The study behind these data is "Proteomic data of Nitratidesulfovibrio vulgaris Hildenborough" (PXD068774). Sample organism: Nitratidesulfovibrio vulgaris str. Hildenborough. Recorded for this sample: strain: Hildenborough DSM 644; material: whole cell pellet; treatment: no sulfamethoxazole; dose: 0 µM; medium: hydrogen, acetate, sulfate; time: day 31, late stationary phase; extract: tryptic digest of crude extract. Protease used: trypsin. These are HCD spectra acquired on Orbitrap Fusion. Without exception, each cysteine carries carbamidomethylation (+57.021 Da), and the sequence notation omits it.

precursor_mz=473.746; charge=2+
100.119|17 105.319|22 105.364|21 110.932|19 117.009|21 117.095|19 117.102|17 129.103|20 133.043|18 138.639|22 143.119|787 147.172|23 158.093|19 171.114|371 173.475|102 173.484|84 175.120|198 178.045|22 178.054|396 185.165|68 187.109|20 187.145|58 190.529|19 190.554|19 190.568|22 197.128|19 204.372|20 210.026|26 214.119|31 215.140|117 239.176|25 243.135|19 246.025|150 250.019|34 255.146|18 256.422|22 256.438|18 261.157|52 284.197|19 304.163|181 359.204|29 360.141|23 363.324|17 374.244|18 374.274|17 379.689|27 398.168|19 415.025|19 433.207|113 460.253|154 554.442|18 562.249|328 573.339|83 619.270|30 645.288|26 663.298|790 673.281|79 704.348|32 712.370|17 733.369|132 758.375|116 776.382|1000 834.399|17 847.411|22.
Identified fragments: y1 +R (175.12); y2 +E (304.16); y3 +E (433.21); y4 +E (562.25); y5 +T (663.30); y6 +L (776.38); b2 +AV (171.11); b3 +L (284.20); y1-NH3 (158.09); y5-H2O (645.29); y6-H2O (758.38); y6-H2O²⁺ (379.69); a2 (143.12); internal LT-CO (187.15); internal LT-H2O (197.13); internal LT (215.14); internal TEE (360.14)
Proposed peptide: AVLTEEER
Confidence: 0.99
Mods: none
Theoretical neutral mass: 945.4767 Da
Bond coverage: 6 of 7
Protein match: Cell division protein FtsA (ftsA, Q728V2)
Residues: 191-198
Species: Nitratidesulfovibrio vulgaris